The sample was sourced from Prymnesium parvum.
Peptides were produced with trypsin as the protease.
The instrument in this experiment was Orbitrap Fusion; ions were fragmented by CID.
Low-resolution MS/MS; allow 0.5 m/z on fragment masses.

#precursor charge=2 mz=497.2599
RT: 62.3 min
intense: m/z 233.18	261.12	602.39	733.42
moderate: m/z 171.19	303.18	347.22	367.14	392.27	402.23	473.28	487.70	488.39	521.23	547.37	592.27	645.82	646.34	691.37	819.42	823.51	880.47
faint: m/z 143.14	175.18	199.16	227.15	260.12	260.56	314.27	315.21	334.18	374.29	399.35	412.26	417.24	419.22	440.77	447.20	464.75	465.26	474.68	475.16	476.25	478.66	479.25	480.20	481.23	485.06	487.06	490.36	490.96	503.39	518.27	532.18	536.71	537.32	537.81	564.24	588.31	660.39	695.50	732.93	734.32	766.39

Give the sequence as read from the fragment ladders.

In neutral form, the 2+ precursor at m/z 497.2599 has a mass of 992.505 Da.

y ions, from the C-terminus, starting at water plus a proton (19.018):
y1 175.18: +156.16 = R
y2 303.18: +128.00 = K/Q
y3 402.23: +99.05 = V
y4 473.28: +71.05 = A
y5 602.39: +129.11 = E
y6 733.42: +131.03 = M
y7 880.47: +147.05 = F
Gap from the last y ion to MH+: 113.04 = L/I

The b series is read from the N-terminus and starts from a proton (1.007):
b2 261.12: +260.11 = a gap that could be E + M, or F + L/I, or L/I + M(+15.99), or P + Y
b3 392.27: +131.15 = M
b4 521.23: +128.96 = E
b5 592.27: +71.04 = A
b6 691.37: +99.10 = V
b7 819.42: +128.05 = K/Q
Whole peptide (MH+, less water) minus the last b ion: 156.08 = R

Peptide matched to the spectrum: LFMEAVQR, computed mass 992.511 Da. Telling L from I or K from Q takes more than these masses.

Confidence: confident, 99%
Annotation:
175.18  y1+
233.18  a2+
261.12  b2+
303.18  y2+
367.14  y6++
392.27  b3+
402.23  y3+
440.77  y7++
473.28  y4+
488.39  parent-H2O++
521.23  b4+
592.27  b5+
602.39  y5+
691.37  b6+
733.42  y6+
734.32  y6+ iso1
819.42  b7+
880.47  y7+